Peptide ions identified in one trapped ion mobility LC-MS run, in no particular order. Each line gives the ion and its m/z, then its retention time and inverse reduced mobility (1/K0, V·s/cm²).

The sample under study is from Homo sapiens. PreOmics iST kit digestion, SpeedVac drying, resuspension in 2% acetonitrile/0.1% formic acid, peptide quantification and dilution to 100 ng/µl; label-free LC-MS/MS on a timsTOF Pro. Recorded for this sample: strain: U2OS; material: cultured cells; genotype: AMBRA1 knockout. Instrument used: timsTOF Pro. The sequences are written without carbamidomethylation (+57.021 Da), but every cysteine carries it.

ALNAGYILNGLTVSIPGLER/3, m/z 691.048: 35.8 min, 1/K0 0.984
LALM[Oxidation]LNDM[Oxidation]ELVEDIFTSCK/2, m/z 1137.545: 34.9 min, 1/K0 1.250
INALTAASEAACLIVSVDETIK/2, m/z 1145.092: 42.0 min, 1/K0 1.267
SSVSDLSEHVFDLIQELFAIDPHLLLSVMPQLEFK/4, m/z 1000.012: 47.1 min, 1/K0 1.164
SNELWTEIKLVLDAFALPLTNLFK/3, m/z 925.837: 47.2 min, 1/K0 1.052
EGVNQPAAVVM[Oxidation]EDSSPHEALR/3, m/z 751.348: 15.0 min, 1/K0 0.989
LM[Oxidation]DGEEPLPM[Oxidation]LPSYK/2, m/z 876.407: 21.3 min, 1/K0 1.103
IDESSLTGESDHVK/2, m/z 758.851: 10.9 min, 1/K0 1.055
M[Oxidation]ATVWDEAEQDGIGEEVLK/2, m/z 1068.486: 24.8 min, 1/K0 1.241
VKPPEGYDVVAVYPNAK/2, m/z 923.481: 18.5 min, 1/K0 1.146
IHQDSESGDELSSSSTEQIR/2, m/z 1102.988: 10.1 min, 1/K0 1.214
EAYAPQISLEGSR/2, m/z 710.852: 17.3 min, 1/K0 1.023
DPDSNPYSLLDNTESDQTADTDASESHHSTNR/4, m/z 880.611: 17.9 min, 1/K0 1.039
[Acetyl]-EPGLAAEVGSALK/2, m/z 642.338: 19.4 min, 1/K0 0.971
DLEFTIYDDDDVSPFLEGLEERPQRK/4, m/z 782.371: 31.7 min, 1/K0 0.977
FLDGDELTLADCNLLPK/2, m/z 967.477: 29.3 min, 1/K0 1.172
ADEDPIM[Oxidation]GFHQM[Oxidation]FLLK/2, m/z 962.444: 23.6 min, 1/K0 1.162
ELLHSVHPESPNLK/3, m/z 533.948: 13.0 min, 1/K0 0.899
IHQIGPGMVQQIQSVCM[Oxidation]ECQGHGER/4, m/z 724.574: 19.0 min, 1/K0 0.916
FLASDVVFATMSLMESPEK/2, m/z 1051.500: 39.5 min, 1/K0 1.206
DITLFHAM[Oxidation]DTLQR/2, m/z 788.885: 20.2 min, 1/K0 1.068
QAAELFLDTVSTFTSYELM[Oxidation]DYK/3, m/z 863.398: 39.4 min, 1/K0 1.054
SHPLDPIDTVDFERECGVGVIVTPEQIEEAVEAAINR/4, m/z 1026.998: 40.5 min, 1/K0 0.987
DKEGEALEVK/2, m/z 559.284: 5.7 min, 1/K0 0.902
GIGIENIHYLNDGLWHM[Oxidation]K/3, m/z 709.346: 24.0 min, 1/K0 0.976
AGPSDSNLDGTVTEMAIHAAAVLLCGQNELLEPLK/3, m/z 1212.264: 46.7 min, 1/K0 1.148
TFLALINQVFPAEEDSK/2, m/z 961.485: 34.3 min, 1/K0 1.182
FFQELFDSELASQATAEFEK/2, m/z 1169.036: 33.6 min, 1/K0 1.270
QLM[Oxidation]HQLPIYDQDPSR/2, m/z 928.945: 15.2 min, 1/K0 1.126
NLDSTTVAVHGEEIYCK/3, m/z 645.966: 16.0 min, 1/K0 0.939
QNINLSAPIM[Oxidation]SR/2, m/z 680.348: 16.3 min, 1/K0 0.972
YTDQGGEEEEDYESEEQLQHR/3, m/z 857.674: 11.8 min, 1/K0 1.018
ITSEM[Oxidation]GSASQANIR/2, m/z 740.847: 6.8 min, 1/K0 0.993
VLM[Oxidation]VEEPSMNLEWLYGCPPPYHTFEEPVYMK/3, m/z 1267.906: 34.2 min, 1/K0 1.180
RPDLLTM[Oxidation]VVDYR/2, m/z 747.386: 21.5 min, 1/K0 1.032
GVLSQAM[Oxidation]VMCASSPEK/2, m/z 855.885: 16.5 min, 1/K0 1.078
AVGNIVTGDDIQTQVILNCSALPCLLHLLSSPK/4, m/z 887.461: 41.1 min, 1/K0 1.117
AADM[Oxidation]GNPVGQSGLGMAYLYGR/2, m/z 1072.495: 23.5 min, 1/K0 1.214
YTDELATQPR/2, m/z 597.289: 9.3 min, 1/K0 0.920
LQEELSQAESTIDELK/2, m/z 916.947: 23.2 min, 1/K0 1.132
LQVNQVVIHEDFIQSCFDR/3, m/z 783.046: 25.7 min, 1/K0 0.930
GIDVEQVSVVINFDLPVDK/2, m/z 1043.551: 34.2 min, 1/K0 1.222
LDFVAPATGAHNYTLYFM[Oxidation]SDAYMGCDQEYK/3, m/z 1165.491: 29.8 min, 1/K0 1.112
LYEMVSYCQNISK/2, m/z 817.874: 18.2 min, 1/K0 1.101
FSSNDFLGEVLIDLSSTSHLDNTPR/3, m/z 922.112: 39.2 min, 1/K0 1.109
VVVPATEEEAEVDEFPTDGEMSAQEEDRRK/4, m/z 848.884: 19.9 min, 1/K0 1.019
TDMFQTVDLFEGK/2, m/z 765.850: 27.6 min, 1/K0 1.028
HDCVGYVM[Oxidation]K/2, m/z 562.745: 3.9 min, 1/K0 0.873
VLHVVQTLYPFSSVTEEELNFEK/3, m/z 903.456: 30.7 min, 1/K0 1.050
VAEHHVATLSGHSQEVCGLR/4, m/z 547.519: 9.9 min, 1/K0 0.905
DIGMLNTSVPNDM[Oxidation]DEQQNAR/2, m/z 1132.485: 18.0 min, 1/K0 1.224
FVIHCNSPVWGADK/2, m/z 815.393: 17.9 min, 1/K0 1.077
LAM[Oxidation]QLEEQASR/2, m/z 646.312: 9.3 min, 1/K0 0.931
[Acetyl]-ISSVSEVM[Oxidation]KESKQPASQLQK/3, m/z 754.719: 31.8 min, 1/K0 1.006
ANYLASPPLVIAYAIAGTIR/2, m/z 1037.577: 42.5 min, 1/K0 1.227
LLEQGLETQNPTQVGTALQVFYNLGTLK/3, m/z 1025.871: 38.3 min, 1/K0 1.205
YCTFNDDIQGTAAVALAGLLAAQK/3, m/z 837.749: 37.7 min, 1/K0 1.103